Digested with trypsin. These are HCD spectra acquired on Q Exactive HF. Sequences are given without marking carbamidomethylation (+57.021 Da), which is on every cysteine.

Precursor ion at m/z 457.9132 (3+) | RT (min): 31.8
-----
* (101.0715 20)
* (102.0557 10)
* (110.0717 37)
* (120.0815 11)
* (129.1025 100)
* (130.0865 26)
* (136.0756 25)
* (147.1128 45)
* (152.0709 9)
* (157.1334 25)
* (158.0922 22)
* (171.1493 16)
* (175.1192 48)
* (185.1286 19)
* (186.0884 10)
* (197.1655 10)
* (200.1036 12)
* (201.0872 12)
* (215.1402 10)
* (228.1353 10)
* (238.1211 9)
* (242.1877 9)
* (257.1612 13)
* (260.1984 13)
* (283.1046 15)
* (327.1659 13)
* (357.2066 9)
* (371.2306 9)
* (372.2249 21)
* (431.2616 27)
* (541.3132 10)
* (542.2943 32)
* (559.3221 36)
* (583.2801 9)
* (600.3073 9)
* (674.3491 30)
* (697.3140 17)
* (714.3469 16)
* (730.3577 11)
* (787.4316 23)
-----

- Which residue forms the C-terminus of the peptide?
  K, lysine.

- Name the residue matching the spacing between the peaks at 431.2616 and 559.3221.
  The separation is 128.0605, consistent with glutamine (Q) at residue mass 128.0586.

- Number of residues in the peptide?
  It contains 12 residues.

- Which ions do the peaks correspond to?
  147.1128 y1 +K, 260.1984 y2 +L, 431.2616 y4 +GN, 559.3221 y5 +Q, 242.1877 b2 +KL, 371.2306 b3 +E, 600.3073 b5 +DN, 714.3469 b6 +N, 129.1025 y1-H2O, 130.0865 y1-NH3, 542.2943 y5-NH3, 583.2801 b5-NH3, 697.3140 b6-NH3, 101.0715 Q immonium, 102.0557 E immonium

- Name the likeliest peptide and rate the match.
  {"KLEDNNVQGNLK": "99%"}

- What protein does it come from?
  Folate-like transporter 2 (folt-2, O45166, Caenorhabditis elegans), residues 192 to 203.

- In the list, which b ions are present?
  b2, b3, b5 and b6.